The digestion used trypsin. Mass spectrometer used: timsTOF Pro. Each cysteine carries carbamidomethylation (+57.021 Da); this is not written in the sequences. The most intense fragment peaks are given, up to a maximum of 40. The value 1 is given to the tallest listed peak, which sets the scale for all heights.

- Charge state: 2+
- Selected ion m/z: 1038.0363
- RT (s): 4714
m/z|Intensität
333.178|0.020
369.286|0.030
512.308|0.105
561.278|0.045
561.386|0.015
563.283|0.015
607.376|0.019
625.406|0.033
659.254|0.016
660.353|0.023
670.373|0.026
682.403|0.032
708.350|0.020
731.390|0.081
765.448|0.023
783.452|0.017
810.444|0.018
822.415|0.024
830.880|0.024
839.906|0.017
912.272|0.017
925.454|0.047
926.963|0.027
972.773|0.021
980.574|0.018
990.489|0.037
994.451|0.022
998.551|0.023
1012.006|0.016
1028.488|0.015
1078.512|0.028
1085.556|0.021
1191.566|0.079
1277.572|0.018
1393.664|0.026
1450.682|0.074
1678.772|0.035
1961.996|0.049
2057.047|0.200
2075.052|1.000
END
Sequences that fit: {"IIGIDLGTTNSCVAVLDGEK": 0.99}
Modifications: only the fixed ones | Molecular formula: C88H151N23O32S | Monoisotopic mass: 2074.0616 Da | Bond coverage: 13 of 19 | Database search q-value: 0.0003 | Order not shown by the fragments: I2-I4, C12-V13, L16-D17, G18-K20
Assignments: 512.308 is b5, 731.390 is y7, 1191.566 is y11, 1450.682 is y14, 1961.996 is y19, 561.278 is y5, 990.489 is y9, 1678.772 is y16, 682.403 is b7, 1393.664 is y13, 830.880 is y16-H2O 2+, 660.353 is y6, 765.448 is b8-H2O, 998.551 is b10, 333.178 is y3, 607.376 is b6-H2O, 783.452 is b8, 839.906 is y16 2+